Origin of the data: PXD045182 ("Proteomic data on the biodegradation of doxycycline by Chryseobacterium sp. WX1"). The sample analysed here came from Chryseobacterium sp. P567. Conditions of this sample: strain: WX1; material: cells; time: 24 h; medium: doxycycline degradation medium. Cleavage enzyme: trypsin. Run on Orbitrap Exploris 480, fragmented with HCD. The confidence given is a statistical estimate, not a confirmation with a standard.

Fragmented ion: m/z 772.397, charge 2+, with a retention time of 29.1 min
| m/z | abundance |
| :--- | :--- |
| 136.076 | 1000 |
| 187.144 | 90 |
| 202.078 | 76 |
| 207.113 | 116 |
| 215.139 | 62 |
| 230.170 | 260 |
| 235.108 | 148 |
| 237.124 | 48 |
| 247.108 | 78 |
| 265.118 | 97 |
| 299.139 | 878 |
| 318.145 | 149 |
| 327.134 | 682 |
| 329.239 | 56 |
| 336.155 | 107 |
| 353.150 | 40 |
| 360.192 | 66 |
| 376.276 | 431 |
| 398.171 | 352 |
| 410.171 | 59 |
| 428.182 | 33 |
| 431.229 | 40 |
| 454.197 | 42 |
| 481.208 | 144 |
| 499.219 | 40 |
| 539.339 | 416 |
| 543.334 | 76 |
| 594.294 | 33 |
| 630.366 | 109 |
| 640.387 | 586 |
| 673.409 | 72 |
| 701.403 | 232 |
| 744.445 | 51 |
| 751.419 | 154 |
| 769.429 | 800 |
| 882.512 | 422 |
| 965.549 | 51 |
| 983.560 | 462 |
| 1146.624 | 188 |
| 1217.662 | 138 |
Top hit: YYAYTIETYK[TMT6plex]
Certainty: 99%
Not ruled out: none in contention
PTMs: a TMT 6/10/11-plex tag on K10
Theoretical neutral mass: 1542.7809 Da
Cleavages seen: 8 of 9
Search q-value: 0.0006
Observed mass: 1542.779 Da
Order not shown by the fragments: none
What each peak is: Imm-Y at 136.08, a2 at 299.14, y4 at 769.43, b2 at 327.13, y3 at 640.39, y6 at 983.56, y1 at 376.28, y5 at 882.51, y2 at 539.34, b3 at 398.17, intact tag at 230.17, y7 at 1146.62, y4-H2O at 751.42, int. AYT-H2O at 318.15, int. YA at 235.11, y8 at 1217.66, int. YA-CO at 207.11, int. AYT at 336.16, int. YT at 265.12, int. TI-CO at 187.14, int. YT-H2O at 247.11, int. TI at 215.14, y6-H2O at 965.55, int. YT-CO at 237.12, int. YAYT at 499.22